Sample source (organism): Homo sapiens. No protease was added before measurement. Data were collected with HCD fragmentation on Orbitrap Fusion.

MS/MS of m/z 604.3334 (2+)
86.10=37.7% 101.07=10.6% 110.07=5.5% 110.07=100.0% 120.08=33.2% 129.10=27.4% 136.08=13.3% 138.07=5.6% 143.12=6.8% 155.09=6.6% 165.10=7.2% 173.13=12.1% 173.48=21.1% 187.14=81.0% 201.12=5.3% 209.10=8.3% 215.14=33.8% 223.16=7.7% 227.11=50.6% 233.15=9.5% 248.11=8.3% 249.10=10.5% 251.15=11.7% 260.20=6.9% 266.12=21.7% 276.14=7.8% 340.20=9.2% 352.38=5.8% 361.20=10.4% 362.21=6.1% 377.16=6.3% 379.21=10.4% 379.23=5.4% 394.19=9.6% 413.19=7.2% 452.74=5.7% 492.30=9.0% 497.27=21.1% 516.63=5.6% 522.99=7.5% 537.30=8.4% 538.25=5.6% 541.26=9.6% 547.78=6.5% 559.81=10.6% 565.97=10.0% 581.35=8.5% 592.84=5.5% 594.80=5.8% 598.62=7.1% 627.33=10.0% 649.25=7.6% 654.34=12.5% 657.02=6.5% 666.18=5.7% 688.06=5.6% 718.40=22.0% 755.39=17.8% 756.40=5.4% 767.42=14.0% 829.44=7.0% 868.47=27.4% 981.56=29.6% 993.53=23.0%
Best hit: TLFQHQIIHA
Assignment confidence: confident, 99%
Mods: none | Chemical formula: C56H86N16O14 | Matched intensity: 68% | Backbone bonds with an ion: 8 of 9 | Species: Homo sapiens | Neutral mass: 1206.652 Da | Residues the ladder does not order: T1-L2
Assigned peaks:
86.10=37.7%(imm(L/I)) 101.07=10.6%(imm(Q)) 110.07=5.5%(?) 110.07=100.0%(imm(H)) 120.08=33.2%(imm(F)) 129.10=27.4%(?) 136.08=13.3%(?) 138.07=5.6%(?) 143.12=6.8%(?) 155.09=6.6%(?) 165.10=7.2%(?) 173.13=12.1%(?) 173.48=21.1%(?) 187.14=81.0%(a2) 201.12=5.3%(?) 209.10=8.3%(y2-H2O) 215.14=33.8%(b2) 223.16=7.7%(internal IH-CO) 227.11=50.6%(y2) 233.15=9.5%(?) 248.11=8.3%(?) 249.10=10.5%(?) 251.15=11.7%(internal IH) 260.20=6.9%(?) 266.12=21.7%(internal QH) 276.14=7.8%(internal FQ) 340.20=9.2%(y3) 352.38=5.8%(?) 361.20=10.4%(?) 362.21=6.1%(b3) 377.16=6.3%(?) 379.21=10.4%(internal HQI) 379.23=5.4%(?) 394.19=9.6%(internal QHQ) 413.19=7.2%(internal FQH) 452.74=5.7%(?) 492.30=9.0%(internal HQII) 497.27=21.1%(y8^2) 516.63=5.6%(?) 522.99=7.5%(?) 537.30=8.4%(?) 538.25=5.6%(?) 541.26=9.6%(internal FQHQ) 547.78=6.5%(?) 559.81=10.6%(b9^2) 565.97=10.0%(?) 581.35=8.5%(y5) 592.84=5.5%(?) 594.80=5.8%(?) 598.62=7.1%(?) 627.33=10.0%(b5) 649.25=7.6%(?) 654.34=12.5%(?) 657.02=6.5%(?) 666.18=5.7%(?) 688.06=5.6%(?) 718.40=22.0%(y6) 755.39=17.8%(b6) 756.40=5.4%(?) 767.42=14.0%(?) 829.44=7.0%(y7-NH3) 868.47=27.4%(b7) 981.56=29.6%(b8) 993.53=23.0%(y8)